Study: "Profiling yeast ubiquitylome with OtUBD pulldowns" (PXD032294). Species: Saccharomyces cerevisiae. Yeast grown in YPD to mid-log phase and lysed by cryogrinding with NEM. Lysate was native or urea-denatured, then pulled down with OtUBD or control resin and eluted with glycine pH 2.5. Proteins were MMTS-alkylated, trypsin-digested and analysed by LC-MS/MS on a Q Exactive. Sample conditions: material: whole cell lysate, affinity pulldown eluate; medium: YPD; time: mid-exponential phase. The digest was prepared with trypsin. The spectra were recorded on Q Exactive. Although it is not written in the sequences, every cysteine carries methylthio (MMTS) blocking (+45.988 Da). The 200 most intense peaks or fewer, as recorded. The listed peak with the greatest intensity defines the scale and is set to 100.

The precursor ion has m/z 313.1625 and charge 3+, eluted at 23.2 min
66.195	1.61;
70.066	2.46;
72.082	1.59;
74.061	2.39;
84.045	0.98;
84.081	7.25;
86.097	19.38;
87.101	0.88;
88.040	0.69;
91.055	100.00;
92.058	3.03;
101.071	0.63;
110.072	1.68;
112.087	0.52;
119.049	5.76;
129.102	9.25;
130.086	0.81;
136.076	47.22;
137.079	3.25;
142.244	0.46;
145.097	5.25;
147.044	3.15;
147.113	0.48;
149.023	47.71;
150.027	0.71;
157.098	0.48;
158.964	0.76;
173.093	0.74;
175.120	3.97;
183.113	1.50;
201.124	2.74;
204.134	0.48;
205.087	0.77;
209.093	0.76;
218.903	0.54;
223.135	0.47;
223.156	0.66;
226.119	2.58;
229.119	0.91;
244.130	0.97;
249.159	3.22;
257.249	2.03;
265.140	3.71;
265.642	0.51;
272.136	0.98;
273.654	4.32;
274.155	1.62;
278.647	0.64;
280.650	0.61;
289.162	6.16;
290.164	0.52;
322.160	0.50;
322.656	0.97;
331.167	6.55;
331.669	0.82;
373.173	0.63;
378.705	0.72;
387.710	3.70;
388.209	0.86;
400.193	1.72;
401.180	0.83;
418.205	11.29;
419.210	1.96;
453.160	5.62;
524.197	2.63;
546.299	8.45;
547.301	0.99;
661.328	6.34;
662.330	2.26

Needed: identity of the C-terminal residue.
Arginine, symbol R.

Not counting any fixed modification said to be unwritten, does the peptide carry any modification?
No reportable modification.

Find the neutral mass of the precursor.
First m/z − 1.00728, then × 3: 936.466 Da.

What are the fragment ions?
| m/z | ion |
|---|---|
| 175.12 | y1 +R |
| 289.16 | y2 +N |
| 418.21 | y3 +E |
| 546.30 | y4 +K |
| 273.65 | y4^2 |
| 661.33 | y5 +D |
| 331.17 | y5^2 |
| 387.71 | y6^2 +L |
| 272.14 | y2-NH3 |
| 400.19 | y3-H2O |
| 401.18 | y3-NH3 |
| 265.14 | y4-NH3^2 |
| 322.16 | y5-H2O^2 |
| 322.66 | y5-NH3^2 |
| 378.71 | y6-H2O^2 |
| 249.16 | a2 |
| 373.17 | int. DKE |
| 84.05 | Imm-E-H2O |
| 84.08 | Imm-K-NH3 |
| 86.10 | Imm-L/I |
| 88.04 | Imm-D |
| 112.09 | Imm-R-NH3 |
| 136.08 | Imm-Y |
| 87.10 | Imm-L/I iso1 |
| 137.08 | Imm-Y iso1 |
| 265.64 | y4-NH3^2 iso1 |
| 274.16 | y4^2 iso1 |
| 290.16 | y2 iso1 |
| 331.67 | y5^2 iso1 |
| 388.21 | y6^2 iso1 |
| 419.21 | y3 iso1 |
| 547.30 | y4 iso1 |
| 662.33 | y5 iso1 |

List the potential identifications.
YLDKENR
Confidence: 99%

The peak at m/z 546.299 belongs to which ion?
m/z 546.299 represents y4, namely the last 4 residues (KENR), charge 1+.

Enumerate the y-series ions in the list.
y1, y2, y3, y4, y5 and y6.